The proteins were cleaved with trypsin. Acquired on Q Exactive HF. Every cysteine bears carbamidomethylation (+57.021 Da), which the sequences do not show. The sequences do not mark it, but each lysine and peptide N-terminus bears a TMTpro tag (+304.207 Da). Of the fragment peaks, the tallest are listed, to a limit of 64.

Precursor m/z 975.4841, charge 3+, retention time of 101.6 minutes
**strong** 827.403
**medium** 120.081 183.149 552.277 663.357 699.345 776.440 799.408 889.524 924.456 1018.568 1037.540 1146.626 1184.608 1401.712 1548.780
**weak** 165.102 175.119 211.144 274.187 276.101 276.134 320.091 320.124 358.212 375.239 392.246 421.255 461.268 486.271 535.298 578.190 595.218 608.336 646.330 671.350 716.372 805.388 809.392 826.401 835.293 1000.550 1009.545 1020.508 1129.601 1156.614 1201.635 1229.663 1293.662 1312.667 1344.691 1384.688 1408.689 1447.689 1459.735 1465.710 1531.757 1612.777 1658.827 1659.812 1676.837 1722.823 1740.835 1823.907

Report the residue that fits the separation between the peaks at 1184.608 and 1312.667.
With a residue mass of 128.059, glutamine (Q) matches the gap of 128.059.

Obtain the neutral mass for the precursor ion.
2923.430 Da = 3 × (m/z − 1.00728).

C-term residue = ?
The residue is arginine (R).

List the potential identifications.
1. SCFQPLFQFGDM[Oxidation]QEIIQNFVR 99%

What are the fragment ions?
175.119 → y(1)
274.187 → y(2)
421.255 → y(3)
535.298 → y(4)
663.357 → y(5)
776.440 → y(6)
889.524 → y(7)
1018.568 → y(8)
1146.626 → y(9)
1293.662 → y(10)
1408.689 → y(11)
1465.710 → y(12)
1612.777 → y(13)
1740.835 → y(14)
392.246 → b(1)
552.277 → b(2)
699.345 → b(3)
827.403 → b(4)
924.456 → b(5)
1037.540 → b(6)
1184.608 → b(7)
1312.667 → b(8)
1459.735 → b(9)
646.330 → y(5)-NH3
1000.550 → y(8)-H2O
1129.601 → y(9)-NH3
1229.663 → y(10)-CH4SO
1344.691 → y(11)-CH4SO
1401.712 → y(12)-CH4SO
1447.689 → y(12)-H2O
1548.780 → y(13)-CH4SO
1676.837 → y(14)-CH4SO
1722.823 → y(14)-H2O
1823.907 → y(15)-CH4SO
809.392 → b(4)-H2O
1020.508 → b(6)-NH3
671.350 → a(3)
799.408 → a(4)
1009.545 → a(6)
1156.614 → a(7)
183.149 → int PL-CO
211.144 → int PL
276.101 → int M[Oxidation]Q
276.134 → int FQ
320.091 → int GDM[Oxidation]
320.124 → int FGD
358.212 → int PLF
486.271 → int FQPL
120.081 → imm F

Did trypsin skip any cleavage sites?
It has none.

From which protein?
Protein NDRG2 (Ndrg2, Q8VBU2), residues 77 to 97.

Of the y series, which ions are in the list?
y1, y2, y3, y4, y5, y6, y7, y8, y9, y10, y11, y12, y13 and y14.

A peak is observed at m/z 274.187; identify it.
Assignment for m/z 274.187: y(2), i.e. the last 2 residues (VR), charge 1+.